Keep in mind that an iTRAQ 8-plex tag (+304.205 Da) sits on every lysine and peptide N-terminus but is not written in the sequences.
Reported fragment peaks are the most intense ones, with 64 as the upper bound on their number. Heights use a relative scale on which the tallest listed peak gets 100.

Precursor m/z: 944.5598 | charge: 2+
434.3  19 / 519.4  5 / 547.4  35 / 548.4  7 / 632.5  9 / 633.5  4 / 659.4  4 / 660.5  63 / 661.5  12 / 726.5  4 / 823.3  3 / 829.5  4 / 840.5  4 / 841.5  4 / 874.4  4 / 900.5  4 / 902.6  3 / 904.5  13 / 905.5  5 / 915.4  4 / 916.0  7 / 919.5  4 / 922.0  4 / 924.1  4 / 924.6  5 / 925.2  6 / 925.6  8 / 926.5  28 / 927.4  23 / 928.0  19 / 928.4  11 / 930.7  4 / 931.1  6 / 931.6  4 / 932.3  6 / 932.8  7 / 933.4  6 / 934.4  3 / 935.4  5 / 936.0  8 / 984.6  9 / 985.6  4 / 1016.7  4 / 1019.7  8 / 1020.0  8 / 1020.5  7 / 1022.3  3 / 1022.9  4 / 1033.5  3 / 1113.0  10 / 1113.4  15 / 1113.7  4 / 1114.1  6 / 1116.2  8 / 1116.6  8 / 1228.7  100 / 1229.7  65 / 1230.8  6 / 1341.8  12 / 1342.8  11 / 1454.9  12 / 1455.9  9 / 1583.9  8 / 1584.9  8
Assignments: nothing assigned
First choice: unassigned
Observed mass: 1887.105 Da

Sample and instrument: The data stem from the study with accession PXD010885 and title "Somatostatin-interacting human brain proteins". Sampled organism(s): Homo sapiens. enzyme=trypsin. Spectra were acquired by CID fragmentation; the instrument was Orbitrap Fusion ETD. Fragment m/z values are accurate only to about 0.5.